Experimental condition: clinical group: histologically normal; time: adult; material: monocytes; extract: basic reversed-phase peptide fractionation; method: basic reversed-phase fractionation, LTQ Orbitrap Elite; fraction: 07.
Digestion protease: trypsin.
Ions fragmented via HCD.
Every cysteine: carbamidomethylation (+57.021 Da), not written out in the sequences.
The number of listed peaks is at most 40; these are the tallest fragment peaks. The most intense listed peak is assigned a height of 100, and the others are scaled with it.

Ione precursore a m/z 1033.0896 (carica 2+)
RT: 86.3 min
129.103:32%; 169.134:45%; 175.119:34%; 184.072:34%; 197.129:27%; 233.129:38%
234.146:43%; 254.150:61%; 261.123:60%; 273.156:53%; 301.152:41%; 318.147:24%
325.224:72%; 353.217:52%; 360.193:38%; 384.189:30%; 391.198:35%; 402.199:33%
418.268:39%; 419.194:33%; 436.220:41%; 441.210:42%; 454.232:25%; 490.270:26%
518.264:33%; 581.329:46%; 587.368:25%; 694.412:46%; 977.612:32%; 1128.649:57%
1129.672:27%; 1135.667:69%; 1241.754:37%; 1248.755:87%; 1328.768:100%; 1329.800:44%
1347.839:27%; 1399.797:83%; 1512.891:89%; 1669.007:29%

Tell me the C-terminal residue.
The residue is arginine (R).

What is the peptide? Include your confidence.
EAPVGVLASLTQQALWLLR (very high, 99%)

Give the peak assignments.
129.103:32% ?; 169.134:45% ?; 175.119:34% y1; 184.072:34% ?; 197.129:27% ?; 233.129:38% ?
234.146:43% ?; 254.150:61% PVG internal; 261.123:60% ?; 273.156:53% ?; 301.152:41% ?; 318.147:24% ?
325.224:72% ?; 353.217:52% PVGV internal; 360.193:38% ?; 384.189:30% ?; 391.198:35% ?; 402.199:33% ?
418.268:39% ?; 419.194:33% ?; 436.220:41% b5-H2O; 441.210:42% ?; 454.232:25% b5; 490.270:26% ?
518.264:33% ?; 581.329:46% ?; 587.368:25% y4; 694.412:46% ?; 977.612:32% ?; 1128.649:57% y9
1129.672:27% ?; 1135.667:69% ?; 1241.754:37% y10; 1248.755:87% ?; 1328.768:100% y11; 1329.800:44% ?
1347.839:27% ?; 1399.797:83% y12; 1512.891:89% y13; 1669.007:29% y15

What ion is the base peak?
m/z 1328.768 = y11; the last 11 residues (SLTQQALWLLR), charge 1+.

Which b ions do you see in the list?
b5.

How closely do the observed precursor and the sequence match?
The expected m/z is 1033.0939, making the error -4.1 ppm.